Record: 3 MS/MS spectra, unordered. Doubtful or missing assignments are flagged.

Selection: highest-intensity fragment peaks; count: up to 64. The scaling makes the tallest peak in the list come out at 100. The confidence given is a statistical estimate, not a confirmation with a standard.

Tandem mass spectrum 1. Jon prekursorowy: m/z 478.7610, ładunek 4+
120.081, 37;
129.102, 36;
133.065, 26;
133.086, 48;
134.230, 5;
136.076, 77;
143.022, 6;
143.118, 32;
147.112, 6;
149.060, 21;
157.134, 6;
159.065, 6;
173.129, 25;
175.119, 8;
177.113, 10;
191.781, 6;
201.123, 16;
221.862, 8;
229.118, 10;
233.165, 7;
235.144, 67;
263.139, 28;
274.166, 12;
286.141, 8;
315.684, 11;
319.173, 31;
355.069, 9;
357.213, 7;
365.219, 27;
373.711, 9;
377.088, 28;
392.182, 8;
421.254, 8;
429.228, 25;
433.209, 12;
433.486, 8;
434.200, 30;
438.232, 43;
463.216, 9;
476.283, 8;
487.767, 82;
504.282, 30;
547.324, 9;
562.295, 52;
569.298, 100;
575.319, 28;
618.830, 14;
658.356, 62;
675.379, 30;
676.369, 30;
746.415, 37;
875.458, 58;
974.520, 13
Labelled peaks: y1 +R 175.12; y3 +SG 319.17; y4 +D 434.20; y5 +K 562.30; y6 +I 675.38; y7 +A 746.42; y7++ 373.71; y8 +E 875.46; y8++ 438.23; y9 +V 974.52; y9++ 487.77; y10++ +Y 569.30; y11++ +V 618.83; b3 +VK[Methyl]D 357.21; b4 +F 504.28; b5 +A 575.32; b6 +T 676.37; y8-H2O++ 429.23; b6-H2O 658.36; a5 547.32; int(TV-CO) 173.13; int(TV) 201.12; int(VE) 229.12; int(VY-CO) 235.14; int(VY) 263.14; int(YVE) 392.18; int(YVEA) 463.22; imm F 120.08; imm Y 136.08
Match: VK[Methyl]DFATVYVEAIKDSGR [tentative]; or VKD[Methyl]FATVYVEAIKDSGR [doubtful]
Measured neutral mass: 1911.015 Da

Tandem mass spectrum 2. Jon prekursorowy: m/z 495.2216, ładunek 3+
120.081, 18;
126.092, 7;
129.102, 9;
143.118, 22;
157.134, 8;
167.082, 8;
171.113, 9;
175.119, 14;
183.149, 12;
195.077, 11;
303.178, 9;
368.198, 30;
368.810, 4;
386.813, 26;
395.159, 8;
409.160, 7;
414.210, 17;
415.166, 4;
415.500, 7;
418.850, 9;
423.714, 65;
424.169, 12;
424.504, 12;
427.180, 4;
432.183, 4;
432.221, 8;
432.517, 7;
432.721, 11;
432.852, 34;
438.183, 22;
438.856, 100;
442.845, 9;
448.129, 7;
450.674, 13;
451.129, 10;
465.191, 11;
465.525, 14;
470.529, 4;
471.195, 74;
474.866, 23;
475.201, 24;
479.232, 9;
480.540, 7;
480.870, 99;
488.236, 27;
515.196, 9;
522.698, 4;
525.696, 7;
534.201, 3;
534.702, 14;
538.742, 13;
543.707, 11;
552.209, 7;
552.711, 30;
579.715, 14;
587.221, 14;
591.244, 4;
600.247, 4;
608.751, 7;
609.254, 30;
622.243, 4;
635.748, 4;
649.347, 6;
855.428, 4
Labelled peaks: y1 +R 175.12; y3 +GA 303.18; y4 +E 432.22; y6++ +FR 368.20; y7++ +E 432.72; y9++ +GE[Cation:Fe] 552.21; y10++ +L 608.75; b2 +VA 171.11; b10++ 591.24; y4-H2O 414.21; y7-H2O++ 423.71; a2 143.12; imm F 120.08
Match: VAPLGEEFREGAR + an iron(III) ion in place of three protons (+52.911 Da) (site open) [fairly confident]
Measured neutral mass: 1482.643 Da

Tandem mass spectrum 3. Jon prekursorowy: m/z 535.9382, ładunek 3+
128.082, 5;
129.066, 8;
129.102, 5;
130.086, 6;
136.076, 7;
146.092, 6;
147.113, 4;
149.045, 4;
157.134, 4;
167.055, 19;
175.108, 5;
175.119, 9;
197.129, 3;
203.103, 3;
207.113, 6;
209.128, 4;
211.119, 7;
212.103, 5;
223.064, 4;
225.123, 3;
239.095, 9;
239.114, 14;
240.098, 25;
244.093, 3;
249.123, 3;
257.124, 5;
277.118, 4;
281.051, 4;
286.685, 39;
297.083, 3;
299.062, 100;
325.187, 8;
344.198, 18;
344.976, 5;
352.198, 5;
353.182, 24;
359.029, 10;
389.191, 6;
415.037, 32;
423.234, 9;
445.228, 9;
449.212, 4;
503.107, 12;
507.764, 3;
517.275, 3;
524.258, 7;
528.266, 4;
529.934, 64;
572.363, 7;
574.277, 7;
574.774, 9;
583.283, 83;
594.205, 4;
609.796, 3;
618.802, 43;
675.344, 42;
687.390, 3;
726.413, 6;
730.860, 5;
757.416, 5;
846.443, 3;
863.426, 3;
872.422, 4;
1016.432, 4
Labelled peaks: y1 +R 175.12; y4 +LRQ 572.36; y4++ 286.69; y5 +D 687.39; y5++ 344.20; y7++ +SD 445.23; y9++ +P[Oxidation]Y 583.28; y10++ +A 618.80; y11++ +L 675.34; b2 +QQ 257.12; y7-NH3 872.42; y9-H2O++ 574.28; y9-NH3++ 574.77; y10-H2O++ 609.80; y12-NH3++ 730.86; b2-H2O 239.11; b2-NH3 240.10; b3-H2O 352.20; b3-NH3 353.18; b4-H2O 423.23; b9-H2O 1016.43; prec-H2O+++ 529.93; int(P[Oxidation]Y-CO) 249.12; int(P[Oxidation]Y) 277.12; int(P[Oxidation]YSDD) 594.21; imm Y 136.08
Match: QQLAP[Oxidation]YSDDLRQR [leaning]
Measured neutral mass: 1604.793 Da

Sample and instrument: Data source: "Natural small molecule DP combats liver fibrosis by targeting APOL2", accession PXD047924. This sample is of Homo sapiens origin. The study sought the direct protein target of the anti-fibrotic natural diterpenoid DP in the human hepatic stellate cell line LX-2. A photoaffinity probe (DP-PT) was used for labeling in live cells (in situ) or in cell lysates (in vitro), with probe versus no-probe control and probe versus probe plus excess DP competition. Protease for the digest: trypsin. Instrument: Q Exactive (fragmentation by HCD).